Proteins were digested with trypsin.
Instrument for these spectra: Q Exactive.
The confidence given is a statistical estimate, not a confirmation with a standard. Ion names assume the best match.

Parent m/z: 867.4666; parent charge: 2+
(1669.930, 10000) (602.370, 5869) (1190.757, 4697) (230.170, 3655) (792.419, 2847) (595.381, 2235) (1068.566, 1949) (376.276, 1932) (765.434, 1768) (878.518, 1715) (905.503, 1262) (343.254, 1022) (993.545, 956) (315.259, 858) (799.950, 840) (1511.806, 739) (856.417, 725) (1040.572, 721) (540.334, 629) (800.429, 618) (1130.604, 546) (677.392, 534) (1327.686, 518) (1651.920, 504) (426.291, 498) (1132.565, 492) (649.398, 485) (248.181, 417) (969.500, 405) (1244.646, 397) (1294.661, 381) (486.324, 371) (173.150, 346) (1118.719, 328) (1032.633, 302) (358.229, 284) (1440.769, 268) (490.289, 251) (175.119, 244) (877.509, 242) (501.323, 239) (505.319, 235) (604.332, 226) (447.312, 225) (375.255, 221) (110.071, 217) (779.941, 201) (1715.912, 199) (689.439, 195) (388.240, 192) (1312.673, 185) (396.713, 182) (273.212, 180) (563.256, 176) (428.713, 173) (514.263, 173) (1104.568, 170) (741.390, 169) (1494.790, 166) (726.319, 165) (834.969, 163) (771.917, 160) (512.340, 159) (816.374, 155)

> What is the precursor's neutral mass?
1732.919 Da, found by subtracting 1.00728 from the m/z and multiplying the difference by 2.

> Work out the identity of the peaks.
[(376.276, "y1 +K[TMT6plex]"), (505.319, "y2 +E"), (602.370, "y3 +P"), (765.434, "y4 +Y"), (878.518, "y5 +L"), (993.545, "y6 +D"), (1130.604, "y7 +H"), (1244.646, "y8 +N"), (343.254, "b1 +[TMT6plex]-L"), (490.289, "b2 +M[Oxidation]"), (604.332, "b3 +N"), (741.390, "b4 +H"), (856.417, "b5 +D"), (428.713, "b5++"), (969.500, "b6 +L"), (1132.565, "b7 +Y"), (1327.686, "y9-CH4SO"), (426.291, "b2-CH4SO"), (540.334, "b3-CH4SO"), (677.392, "b4-CH4SO"), (792.419, "b5-CH4SO"), (905.503, "b6-CH4SO"), (1068.566, "b7-CH4SO"), (1294.661, "b9-CH4SO"), (315.259, "a1"), (1104.568, "a7"), (110.071, "Imm-H"), (230.170, "whole tag")]

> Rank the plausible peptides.
[TMT6plex]-LM[Oxidation]NHDLYPEK[TMT6plex]
Match confidence: 0.99
Could also be: none